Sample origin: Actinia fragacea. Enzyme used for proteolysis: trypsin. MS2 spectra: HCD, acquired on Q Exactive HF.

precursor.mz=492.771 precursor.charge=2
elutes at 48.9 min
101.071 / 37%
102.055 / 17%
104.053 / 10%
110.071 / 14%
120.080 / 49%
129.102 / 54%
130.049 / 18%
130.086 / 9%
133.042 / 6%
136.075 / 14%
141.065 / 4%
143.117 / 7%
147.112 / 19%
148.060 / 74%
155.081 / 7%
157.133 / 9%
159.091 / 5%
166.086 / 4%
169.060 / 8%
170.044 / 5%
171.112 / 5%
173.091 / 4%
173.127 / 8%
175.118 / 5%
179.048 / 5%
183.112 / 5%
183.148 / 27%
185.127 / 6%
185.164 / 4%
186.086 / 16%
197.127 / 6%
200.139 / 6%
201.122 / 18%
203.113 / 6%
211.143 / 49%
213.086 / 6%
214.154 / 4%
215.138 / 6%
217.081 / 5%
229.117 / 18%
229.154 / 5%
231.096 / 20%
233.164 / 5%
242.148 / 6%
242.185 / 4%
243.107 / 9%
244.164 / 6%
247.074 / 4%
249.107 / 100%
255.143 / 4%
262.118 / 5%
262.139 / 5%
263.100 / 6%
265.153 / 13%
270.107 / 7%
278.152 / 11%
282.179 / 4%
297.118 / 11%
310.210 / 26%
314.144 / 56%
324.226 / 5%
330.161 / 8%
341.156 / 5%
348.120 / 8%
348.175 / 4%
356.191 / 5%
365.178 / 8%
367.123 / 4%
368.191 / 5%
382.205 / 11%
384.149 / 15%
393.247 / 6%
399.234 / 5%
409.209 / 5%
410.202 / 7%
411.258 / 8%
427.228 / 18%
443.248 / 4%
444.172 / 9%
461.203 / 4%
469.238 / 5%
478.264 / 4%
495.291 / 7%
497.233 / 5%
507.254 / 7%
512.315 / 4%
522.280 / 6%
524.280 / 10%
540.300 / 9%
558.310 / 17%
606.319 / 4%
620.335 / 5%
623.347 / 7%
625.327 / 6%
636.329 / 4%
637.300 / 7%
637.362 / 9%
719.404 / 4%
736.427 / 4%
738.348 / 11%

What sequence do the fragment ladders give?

With a charge of 2+, the precursor at m/z 492.771 amounts to 983.527 Da as a neutral molecule.

y series | from C-terminus | start H2O + H+ (19.018):
y1 148.060: +129.042 = E
y2 249.107: +101.047 = T
y3 348.175: +99.068 = V
y5 558.310: +210.135 = a gap consistent with L/I + P
Step from the final y ion to the whole peptide (MH+): 426.22 = a gap of unknown composition

b ions, from the N-terminus, starting at a proton (1.007):
b2 186.086: +185.079 = a gap consistent with A + N, or G + Q
b3 314.144: +128.058 = Q
b4 427.228: +113.084 = L/I
b5 524.280: +97.052 = P
b6 637.362: +113.082 = L/I
b7 736.427: +99.065 = V
Difference between MH+ less water and the last b ion: 230.10 = a gap consistent with E + T, or M + V

Together the steps give [185.079]QLPLVTE, with each open stretch written as its mass. Mass does not tell L from I, so L stands for either.

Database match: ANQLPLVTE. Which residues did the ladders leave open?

The gap of 185.079 is AN, calculated 185.080.
Whole peptide: calculated 983.529 Da, measured 983.527.

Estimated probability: 0.99
What each peak is:
mz,ion
148.060,y1
249.107,y2
348.175,y3
558.310,y5
186.086,b2
314.144,b3
427.228,b4
524.280,b5
637.362,b6
736.427,b7
130.049,y1-18
231.096,y2-18
330.161,y3-18
443.248,y4-18
540.300,y5-18
169.060,b2-17
297.118,b3-17
410.202,b4-17
507.254,b5-17
620.335,b6-17
719.404,b7-17
399.234,a4
310.210,int PLV
324.226,int LPL
356.191,int NQL
411.258,int PLVT
101.071,immonium Q
102.055,immonium E